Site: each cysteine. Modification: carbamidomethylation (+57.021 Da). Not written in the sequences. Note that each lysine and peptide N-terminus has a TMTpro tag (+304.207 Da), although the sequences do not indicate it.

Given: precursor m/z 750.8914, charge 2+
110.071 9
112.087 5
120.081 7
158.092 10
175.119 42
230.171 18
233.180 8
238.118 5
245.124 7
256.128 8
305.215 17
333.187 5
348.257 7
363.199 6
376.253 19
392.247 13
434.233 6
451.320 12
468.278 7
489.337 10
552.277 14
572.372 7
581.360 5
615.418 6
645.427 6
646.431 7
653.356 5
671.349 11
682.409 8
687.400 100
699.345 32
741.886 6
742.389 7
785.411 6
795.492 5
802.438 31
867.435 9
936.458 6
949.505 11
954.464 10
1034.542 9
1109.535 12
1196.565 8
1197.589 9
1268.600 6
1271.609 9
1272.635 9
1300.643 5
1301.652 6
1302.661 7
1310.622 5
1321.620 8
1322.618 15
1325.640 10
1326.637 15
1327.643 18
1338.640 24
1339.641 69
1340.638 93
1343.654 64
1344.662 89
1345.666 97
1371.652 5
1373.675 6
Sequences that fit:
- SCFPASLTASR (secure)
Formula: C58[13C]7H106N16[15N]2O20S
Precursor error: -3.0 ppm
Bond coverage: 8 of 10
Residues whose order the peaks leave open: P4-A5, A9-S10
Peak assignments: y1 +R at 175.12; y3 +AS at 333.19; y4 +T at 434.23; y8 at 802.44; y9 +F at 949.51; y10 +C at 1109.54; b1 +S at 392.25; b2 +C at 552.28; b3 +F at 699.35; b5 +PA at 867.44; b6 +S at 954.46; y1-NH3 at 158.09; y2-NH3 at 245.12; y8-NH3 at 785.41; b6-H2O at 936.46; a3 at 671.35; prec-H2O++ at 741.89; prec-NH3++ at 742.39; int(PAS-H2O) at 238.12; int(PAS) at 256.13; immonium R-NH3 at 112.09; immonium F at 120.08; intact tag at 305.22

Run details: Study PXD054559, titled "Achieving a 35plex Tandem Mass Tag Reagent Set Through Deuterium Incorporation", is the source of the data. The sample under study is from Homo sapiens. Experimental condition: material: cells. Enzymatic digestion was performed using trypsin. The method of fragmentation was HCD.